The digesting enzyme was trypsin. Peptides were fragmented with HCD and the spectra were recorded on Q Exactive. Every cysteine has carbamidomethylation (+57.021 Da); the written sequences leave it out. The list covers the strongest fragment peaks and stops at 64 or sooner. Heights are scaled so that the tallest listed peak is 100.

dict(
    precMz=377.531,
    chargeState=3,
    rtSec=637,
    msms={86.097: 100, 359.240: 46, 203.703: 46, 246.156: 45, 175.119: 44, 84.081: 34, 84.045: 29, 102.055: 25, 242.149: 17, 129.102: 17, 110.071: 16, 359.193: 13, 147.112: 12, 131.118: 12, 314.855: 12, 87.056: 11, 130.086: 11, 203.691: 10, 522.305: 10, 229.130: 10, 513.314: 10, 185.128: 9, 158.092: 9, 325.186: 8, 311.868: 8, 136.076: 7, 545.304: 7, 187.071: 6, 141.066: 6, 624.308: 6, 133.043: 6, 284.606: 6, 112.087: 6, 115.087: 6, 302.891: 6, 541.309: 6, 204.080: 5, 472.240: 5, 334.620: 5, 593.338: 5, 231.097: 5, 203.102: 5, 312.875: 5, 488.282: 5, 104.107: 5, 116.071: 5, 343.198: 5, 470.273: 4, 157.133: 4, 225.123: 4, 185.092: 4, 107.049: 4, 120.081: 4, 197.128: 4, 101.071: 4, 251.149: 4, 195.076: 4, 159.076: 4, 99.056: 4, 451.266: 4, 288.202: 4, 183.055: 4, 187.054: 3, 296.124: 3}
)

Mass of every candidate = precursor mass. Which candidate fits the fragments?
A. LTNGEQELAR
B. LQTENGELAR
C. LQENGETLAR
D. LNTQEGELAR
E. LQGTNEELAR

Pick B, LQTENGELAR. Matches (b and y ions) = 4 for A, 8 for B, 4 for C, 5 for D and 5 for E.

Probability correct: 0.99
Fragment matches: 84.045 [imm. E-H2O], 86.097 [imm. L/I], 87.056 [imm. N], 101.071 [imm. Q], 102.055 [imm. E], 112.087 [imm. R-NH3], 157.133 [int LA-CO], 158.092 [y1-NH3+], 159.076 [int GE-CO], 175.119 [y1+], 185.128 [int LA], 187.071 [int GE], 203.102 [int TE-CO], 225.123 [b2-NH3+], 229.130 [y2-NH3+], 231.097 [int TE], 242.149 [b2+], 246.156 [y2+], 325.186 [b3-H2O+], 343.198 [b3+], 359.240 [y3+], 470.273 [y4-H2O+], 472.240 [b4+], 488.282 [y4+], 545.304 [y5+]